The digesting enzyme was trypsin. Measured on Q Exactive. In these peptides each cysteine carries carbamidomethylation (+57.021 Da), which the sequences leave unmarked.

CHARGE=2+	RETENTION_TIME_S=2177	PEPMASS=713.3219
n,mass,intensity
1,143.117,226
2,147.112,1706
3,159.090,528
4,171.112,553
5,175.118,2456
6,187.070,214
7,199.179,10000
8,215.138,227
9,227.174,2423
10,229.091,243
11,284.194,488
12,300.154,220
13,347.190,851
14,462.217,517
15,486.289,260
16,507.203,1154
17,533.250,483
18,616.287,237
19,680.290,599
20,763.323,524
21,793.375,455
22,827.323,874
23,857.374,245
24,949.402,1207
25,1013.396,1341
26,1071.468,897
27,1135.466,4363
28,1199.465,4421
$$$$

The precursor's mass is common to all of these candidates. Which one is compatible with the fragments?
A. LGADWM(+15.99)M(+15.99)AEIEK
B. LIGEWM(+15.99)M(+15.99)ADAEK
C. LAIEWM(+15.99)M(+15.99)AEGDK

Candidate B: LIGEWM(+15.99)M(+15.99)ADAEK.

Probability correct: 99%
Labelled peaks:
  143.117 int. IG-CO
  147.112 y1
  159.090 immonium W
  171.112 int. IG
  187.070 int. GE
  199.179 a2
  227.174 b2
  284.194 b3
  300.154 int. IGE
  347.190 y3
  462.217 y4
  507.203 y8++
  533.250 y5
  616.287 y6-CH4SO
  680.290 y6
  763.323 y7-CH4SO
  827.323 y7
  949.402 y8-CH4SO
  1013.396 y8
  1135.466 y10-CH4SO
  1199.465 y10